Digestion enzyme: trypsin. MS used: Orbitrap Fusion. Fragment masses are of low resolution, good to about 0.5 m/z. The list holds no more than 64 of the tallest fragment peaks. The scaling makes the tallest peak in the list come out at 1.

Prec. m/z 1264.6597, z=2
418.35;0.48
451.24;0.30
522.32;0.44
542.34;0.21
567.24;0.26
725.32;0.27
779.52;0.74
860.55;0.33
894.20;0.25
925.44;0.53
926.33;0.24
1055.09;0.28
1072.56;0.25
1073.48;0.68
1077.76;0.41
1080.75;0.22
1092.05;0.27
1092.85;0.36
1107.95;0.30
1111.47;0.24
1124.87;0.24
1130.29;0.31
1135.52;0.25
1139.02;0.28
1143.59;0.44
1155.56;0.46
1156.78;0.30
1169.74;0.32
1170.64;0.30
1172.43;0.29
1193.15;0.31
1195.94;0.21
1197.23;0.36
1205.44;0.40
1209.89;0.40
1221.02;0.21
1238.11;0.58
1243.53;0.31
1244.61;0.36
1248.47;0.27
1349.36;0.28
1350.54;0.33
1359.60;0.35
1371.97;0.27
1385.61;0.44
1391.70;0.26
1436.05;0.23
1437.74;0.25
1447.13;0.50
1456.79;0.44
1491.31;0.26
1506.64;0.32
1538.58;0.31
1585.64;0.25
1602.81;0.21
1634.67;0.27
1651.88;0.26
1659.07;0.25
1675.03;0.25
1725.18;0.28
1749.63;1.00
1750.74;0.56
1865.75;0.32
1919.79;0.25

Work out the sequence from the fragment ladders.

The precursor ion at m/z 1264.6597 carries charge 2+, so its neutral mass is 2527.305 Da.

The y series is read from the C-terminus and starts from water plus a proton (19.018):
y1 451.24: +432.22 = K(+304.21)
y2 522.32: +71.08 = A
y? 779.52: +257.20 = a gap that could be A + W, or C(+57.02) + P, or E + Q, or R + T
y? 1169.74: +390.22 = a gap of unknown composition
y? 1385.61: +215.87 = a gap that could be D + T, or E + S
y? 1456.79: +71.18 = A
y? 1675.03: +218.24 = a gap that could be A + F, or A + M(+15.99), or M + S
Last y ion to whole peptide (MH+): 853.28 = a gap of unknown composition

For the b series, read from the N-terminus and start from a proton (1.007):
b1 418.35: +417.34 = L/I with the terminal +304.21
b? 725.32: +306.97 = a gap that could be C(+57.02) + F, or C(+57.02) + M(+15.99)
b? 925.44: +200.12 = a gap that could be A + E, or L/I + S, or T + V
b? 1072.56: +147.12 = F
b? 1143.59: +71.03 = A
b? 1244.61: +101.02 = T
b? 1359.60: +114.99 = D
b? 1506.64: +147.04 = F
b? 1634.67: +128.03 = Q
b? 1749.63: +114.96 = D

Joining the ladders at b 725.32 and y 1675.03: 128.97 = E
Joining the ladders at b 925.44 and y 1675.03: 71.15 = A

These steps get as far as (tmtpro)-L(306.97 Da)EAFATDFQD(257.20 Da)AK(tmtpro), leaving the gaps open. Leu and Ile weigh the same, so both are written L.

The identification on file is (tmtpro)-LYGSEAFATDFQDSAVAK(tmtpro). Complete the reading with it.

YGS weighs 307.117, for the gap of 306.97.
SAV weighs 257.138, for the gap of 257.20.
The whole peptide comes to 2527.309 Da, against 2527.305 measured.

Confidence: 99%
Ion assignments: 418.35 b(1) | 451.24 y(1) | 522.32 y(2) | 725.32 b(4) | 779.52 y(5) | 925.44 b(6) | 926.33 b(6)+i | 1072.56 b(7) | 1143.59 b(8) | 1169.74 y(8) | 1170.64 y(8)+i | 1244.61 b(9) | 1359.60 b(10) | 1385.61 y(10) | 1456.79 y(11) | 1506.64 b(11) | 1585.64 y(12)-H2O | 1634.67 b(12) | 1675.03 y(13) | 1749.63 b(13) | 1750.74 b(13)+i